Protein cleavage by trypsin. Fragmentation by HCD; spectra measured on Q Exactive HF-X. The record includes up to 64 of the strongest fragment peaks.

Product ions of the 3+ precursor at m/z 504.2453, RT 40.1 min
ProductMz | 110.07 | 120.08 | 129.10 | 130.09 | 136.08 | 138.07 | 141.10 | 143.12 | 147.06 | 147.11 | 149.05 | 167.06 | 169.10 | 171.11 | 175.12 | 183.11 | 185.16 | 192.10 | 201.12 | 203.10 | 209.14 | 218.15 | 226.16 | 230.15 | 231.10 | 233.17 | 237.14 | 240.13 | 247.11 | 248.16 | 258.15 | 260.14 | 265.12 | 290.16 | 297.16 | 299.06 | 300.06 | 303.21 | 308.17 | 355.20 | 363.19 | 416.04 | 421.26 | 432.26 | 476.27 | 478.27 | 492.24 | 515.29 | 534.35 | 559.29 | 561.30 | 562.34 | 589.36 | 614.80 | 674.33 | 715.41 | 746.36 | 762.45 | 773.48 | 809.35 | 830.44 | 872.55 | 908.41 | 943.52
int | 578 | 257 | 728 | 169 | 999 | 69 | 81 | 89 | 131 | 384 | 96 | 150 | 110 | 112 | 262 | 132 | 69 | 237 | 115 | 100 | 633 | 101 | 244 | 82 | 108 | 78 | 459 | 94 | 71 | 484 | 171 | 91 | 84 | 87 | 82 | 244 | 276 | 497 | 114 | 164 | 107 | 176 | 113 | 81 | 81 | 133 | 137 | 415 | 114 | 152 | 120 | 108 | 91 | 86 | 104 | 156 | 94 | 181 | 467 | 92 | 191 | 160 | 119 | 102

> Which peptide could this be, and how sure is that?
YTEC[Propionamide]LDSLPDKR
Match confidence: probable, 90%

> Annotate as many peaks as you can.
immonium Y = 136.08, y2 = 303.21, y4 = 515.29, y1 = 175.12, y7 = 830.44, y4^2 = 258.15, y6 = 715.41, y9^2 = 559.29, y11^2 = 674.33, y8 = 943.52, y10-H2O^2 = 614.80, b2 = 265.12, b2-H2O = 247.11

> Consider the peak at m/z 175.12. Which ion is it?
Peak m/z 175.12 -> y1: the last residue (R), charge 1+.

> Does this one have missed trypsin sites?
Cleavage was missed after K11, for a total of 1.

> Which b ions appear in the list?
b2.